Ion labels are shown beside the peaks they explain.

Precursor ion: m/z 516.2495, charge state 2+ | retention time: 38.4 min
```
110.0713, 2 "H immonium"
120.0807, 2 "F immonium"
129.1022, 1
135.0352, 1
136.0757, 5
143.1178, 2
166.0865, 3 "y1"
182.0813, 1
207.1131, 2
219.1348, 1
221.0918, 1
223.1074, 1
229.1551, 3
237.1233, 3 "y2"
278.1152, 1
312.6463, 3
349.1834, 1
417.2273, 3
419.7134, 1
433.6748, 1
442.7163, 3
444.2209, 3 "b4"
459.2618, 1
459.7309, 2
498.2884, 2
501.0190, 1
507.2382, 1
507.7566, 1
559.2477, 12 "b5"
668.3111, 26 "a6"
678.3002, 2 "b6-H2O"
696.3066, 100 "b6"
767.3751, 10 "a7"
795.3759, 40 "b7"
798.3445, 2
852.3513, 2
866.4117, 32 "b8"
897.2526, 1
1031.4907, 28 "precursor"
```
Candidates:
#1 TRADDHVAF (firm)
Molecular formula: C44H66N14O15 | Theoretical neutral mass: 1030.4832 Da | Precursor mass error: +1.2 ppm | Matched intensity: 85% | Bond coverage: 5 of 8 | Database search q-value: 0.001 | From protein: Leiomodin-1 (LMOD1, P29536) | Position in protein: 369-377 | Protein's organism: Homo sapiens | Neutral mass: 1030.484 Da | Order not fixed by the main ion series: T1-D4

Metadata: Source species: Homo sapiens. Conditions of this sample: material: primary tumor tissue (colon); clinical group: colorectal adenocarcinoma; extract: HLA class I peptides (W6/32 immunoprecipitation). Note that the peptides were measured with no protease digestion. The spectra were recorded on Orbitrap Ascend.